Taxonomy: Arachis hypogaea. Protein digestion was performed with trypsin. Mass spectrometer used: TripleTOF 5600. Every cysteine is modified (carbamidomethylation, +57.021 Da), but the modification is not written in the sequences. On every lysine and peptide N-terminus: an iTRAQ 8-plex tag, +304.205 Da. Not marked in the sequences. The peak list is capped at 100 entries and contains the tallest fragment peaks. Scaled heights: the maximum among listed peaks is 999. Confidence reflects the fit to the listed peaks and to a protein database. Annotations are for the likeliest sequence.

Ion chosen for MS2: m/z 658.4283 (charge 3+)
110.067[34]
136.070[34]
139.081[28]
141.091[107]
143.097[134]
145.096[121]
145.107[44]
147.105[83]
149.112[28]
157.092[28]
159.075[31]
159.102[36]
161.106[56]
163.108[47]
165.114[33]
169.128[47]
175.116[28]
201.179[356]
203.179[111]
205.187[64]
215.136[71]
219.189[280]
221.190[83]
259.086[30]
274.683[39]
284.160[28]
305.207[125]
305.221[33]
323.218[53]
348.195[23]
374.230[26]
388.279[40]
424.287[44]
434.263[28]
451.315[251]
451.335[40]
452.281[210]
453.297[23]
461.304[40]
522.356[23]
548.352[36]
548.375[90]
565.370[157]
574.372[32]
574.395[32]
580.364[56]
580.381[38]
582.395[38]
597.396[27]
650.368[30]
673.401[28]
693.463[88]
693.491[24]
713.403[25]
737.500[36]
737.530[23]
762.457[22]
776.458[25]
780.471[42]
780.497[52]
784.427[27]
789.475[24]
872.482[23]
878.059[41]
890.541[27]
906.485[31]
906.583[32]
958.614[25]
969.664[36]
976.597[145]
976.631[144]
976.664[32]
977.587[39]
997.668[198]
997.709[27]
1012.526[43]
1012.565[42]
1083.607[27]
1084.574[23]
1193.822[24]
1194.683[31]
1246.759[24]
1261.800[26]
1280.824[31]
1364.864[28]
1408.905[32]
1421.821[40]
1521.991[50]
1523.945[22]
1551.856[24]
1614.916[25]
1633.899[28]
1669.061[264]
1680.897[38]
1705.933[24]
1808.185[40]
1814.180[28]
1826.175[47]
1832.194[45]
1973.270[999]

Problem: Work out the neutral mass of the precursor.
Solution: 1972.263 Da, where the mass equals 3 times (m/z − 1.00728).

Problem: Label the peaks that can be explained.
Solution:
* 451.315 = y1 +K
* 580.364 = y2 +E
* 780.471 = y4 +SI
* 976.597 = y6 +PV
* 1408.905 = y7 +K
* 1521.991 = y8 +L
* 452.281 = b1 +F
* 565.370 = b2 +L
* 997.668 = b3 +K
* 597.396 = b5++ +PV
* 1280.824 = b6 +S
* 762.457 = y4-H2O
* 424.287 = a1
* 969.664 = a3
* 1973.270 = parent

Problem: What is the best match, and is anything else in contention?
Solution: FLKPVSIEK
ID confidence: 99%
Next best: none in contention